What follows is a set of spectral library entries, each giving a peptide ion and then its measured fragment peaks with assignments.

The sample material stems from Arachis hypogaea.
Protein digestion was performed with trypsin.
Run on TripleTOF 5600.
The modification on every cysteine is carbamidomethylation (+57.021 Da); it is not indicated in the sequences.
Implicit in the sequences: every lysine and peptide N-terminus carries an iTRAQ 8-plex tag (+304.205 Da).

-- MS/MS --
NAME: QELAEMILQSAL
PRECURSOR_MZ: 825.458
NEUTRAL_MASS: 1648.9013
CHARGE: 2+
104.051; 7 (immonium M)
131.080; 4
136.073; 3
159.073; 8
198.085; 10
201.085; 3
201.182; 5
203.139; 3 (y2+)
216.096; 7
219.194; 5
242.153; 17
255.084; 6
259.092; 9
269.125; 5
294.140; 3
311.173; 14 (int LQS-H2O)
329.184; 6 (int LQS)
355.230; 3
382.201; 4
400.215; 7 (y4-H2O+)
418.235; 4 (y4+)
433.252; 4
433.272; 13 (b1+)
451.324; 6
531.391; 3
534.325; 3 (a2+)
562.309; 12 (b2+)
562.328; 4
562.338; 4
616.844; 5
647.403; 5 (a3+)
675.381; 14
675.392; 3 (b3+)
675.410; 6
675.430; 4
715.388; 5
746.404; 5
746.421; 6
746.434; 24 (b4+)
847.466; 4
875.474; 14 (b5+)
875.482; 98
876.457; 8
876.524; 5
978.532; 4
1006.504; 14
1006.517; 100 (b6+)
1006.564; 9
1006.591; 4
1007.472; 8
1007.545; 18
1091.623; 3
1119.593; 42
1119.599; 19 (b7+)
1119.631; 52
1232.655; 22
1232.675; 9
1232.690; 8 (b8+)
1232.708; 6
1232.719; 3
1232.736; 10
1354.603; 4
1360.746; 3 (b9+)
1447.769; 7 (b10+)
Confidence: 99%

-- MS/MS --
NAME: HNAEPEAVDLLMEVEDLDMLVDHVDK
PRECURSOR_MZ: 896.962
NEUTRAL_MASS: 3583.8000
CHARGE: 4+
110.069; 15 (immonium H)
138.054; 10
141.094; 12
143.099; 18
201.122; 22
201.174; 16
201.184; 20
203.180; 11
219.191; 28
221.188; 9
227.101; 27 (int EP)
229.114; 16
231.109; 9
259.089; 11
261.090; 19 (int ME)
293.205; 10
298.140; 27 (int AEP)
305.209; 12
340.156; 9
344.138; 11
344.157; 12
352.165; 15
360.155; 11
397.211; 10 (int PEAV)
427.235; 13 (b5++)
442.271; 29 (b1+)
451.314; 37 (y1+)
451.336; 9
491.762; 12
512.242; 44
556.310; 10
556.313; 12 (b2+)
566.339; 20 (y2+)
566.366; 10
581.312; 11
589.356; 17
625.318; 11 (b9-H2O++)
627.337; 12
627.355; 11 (b3+)
627.361; 21
634.329; 38
665.392; 13
728.403; 11 (a4+)
756.369; 28
756.384; 21
756.400; 100 (b4+)
798.386; 10
802.469; 19 (y4+)
802.506; 9
831.493; 10
917.496; 25 (y5+)
917.528; 14
982.474; 23 (b6+)
982.517; 12
1016.570; 14 (y6+)
1053.521; 27 (b7+)
1053.548; 12
1053.566; 14
1129.662; 12 (y7+)
1152.603; 14 (b8+)
1267.615; 73 (b9+)
1267.644; 23
1380.728; 17 (b10+)
1732.894; 19 (y12+)
Confidence: 99%

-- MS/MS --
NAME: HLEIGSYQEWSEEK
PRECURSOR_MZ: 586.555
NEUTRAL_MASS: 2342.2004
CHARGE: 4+
110.071; 38 (immonium H)
130.065; 51
132.081; 21
136.074; 100 (immonium Y)
138.033; 14
140.053; 14
141.101; 30
143.100; 23
145.098; 16
145.105; 25
147.111; 27
159.091; 89 (immonium W)
160.092; 21
161.109; 16
162.094; 14
163.095; 15
175.118; 13
201.182; 86
203.186; 34
219.192; 56
221.194; 24
241.083; 16
255.084; 15
259.093; 16
305.204; 14
305.214; 35
323.218; 13
392.244; 11
414.269; 12 (a1+)
418.298; 27
420.237; 19
427.750; 13 (b5++)
442.273; 15 (b1+)
442.275; 50
451.299; 37
451.314; 65 (y1+)
451.329; 56
468.292; 12
489.331; 12
491.298; 12
555.353; 19 (b2+)
574.372; 13
574.402; 12
580.349; 35 (y2+)
652.413; 15
684.387; 25
684.391; 29 (b3+)
691.392; 12 (y3-H2O+)
696.380; 13
753.427; 13
796.430; 28 (y4+)
796.451; 20
797.482; 13 (b4+)
854.506; 12 (b5+)
913.551; 13
923.523; 33 (b6-H2O+)
923.535; 27
941.524; 19
941.532; 23 (b6+)
1086.591; 15 (b7-H2O+)
1104.576; 13
1232.672; 14 (b8+)
1361.694; 20 (b9+)
1487.766; 14
Confidence: 99%

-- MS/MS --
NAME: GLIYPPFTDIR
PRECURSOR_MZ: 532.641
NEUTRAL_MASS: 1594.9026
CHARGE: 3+
126.053; 4
136.073; 68 (immonium Y)
143.094; 2
143.107; 2
145.098; 2
145.109; 3
147.103; 2
156.109; 3
158.090; 3 (y1-NH3+)
163.098; 3
175.117; 21 (y1+)
201.182; 6
217.132; 14
219.190; 4
245.124; 8
245.134; 3
266.103; 3
271.175; 6 (y2-NH3+)
288.202; 70 (y2+)
289.195; 3
305.211; 4 (whole tag)
361.228; 4
362.230; 78 (b1+)
364.144; 3
383.161; 4
386.208; 2 (y3-NH3+)
403.235; 3 (y3+)
415.218; 2
446.319; 2
447.315; 37 (a2+)
447.334; 21
461.202; 14 (int PFTD)
474.304; 3
474.326; 3
475.316; 100 (b2+)
487.255; 2 (y4-NH3+)
504.275; 6 (y4+)
504.298; 2
546.291; 2
558.256; 16 (int PPFTD)
558.287; 2
560.392; 4
560.413; 13 (a3+)
574.287; 3 (int PFTDI)
587.404; 2
588.375; 10
588.403; 51 (b3+)
589.426; 3
651.345; 14 (y5+)
651.387; 2
723.468; 3 (a4+)
731.381; 5 (y6-NH3+)
748.384; 32
748.411; 28 (y6+)
748.429; 12
749.442; 2
751.464; 9 (b4+)
751.486; 5
785.437; 2
827.454; 4 (y7-H2O+)
845.453; 8 (y7+)
845.461; 29
846.436; 5
1008.498; 2 (y8+)
Confidence: 99%

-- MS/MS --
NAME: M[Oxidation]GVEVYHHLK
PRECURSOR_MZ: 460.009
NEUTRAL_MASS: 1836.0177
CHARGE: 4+
106.062; 16
110.071; 77 (immonium H)
111.071; 11
129.100; 20
136.073; 51 (immonium Y)
140.051; 17
141.097; 24
143.100; 23
145.107; 22
147.107; 24
157.096; 14
159.102; 20
161.111; 16
162.094; 13
175.115; 11
201.181; 74
203.183; 32
219.191; 45
221.192; 16
223.154; 12
229.128; 12
251.149; 13
275.130; 11
301.130; 12
305.206; 100
305.224; 10
323.211; 10
323.229; 11
362.232; 11
364.256; 7
376.241; 9
388.244; 19
388.275; 9
400.207; 13
404.275; 9
418.292; 8
420.240; 14
438.187; 11 (int YHH)
445.266; 19
451.300; 48
451.315; 66 (y1+)
451.330; 39
452.239; 38 (b1+)
452.259; 8
481.267; 11 (a2+)
509.255; 30
509.270; 30 (b2+)
509.295; 10
511.229; 9
516.338; 15
538.347; 10
548.353; 7
564.388; 11
564.403; 25 (y2+)
566.335; 7
608.340; 12 (b3+)
615.351; 22 (y7++)
648.304; 14
701.455; 26 (y3+)
701.480; 17
702.440; 8
721.450; 8
1015.493; 9
1385.794; 9 (y9+)
Confidence: 99%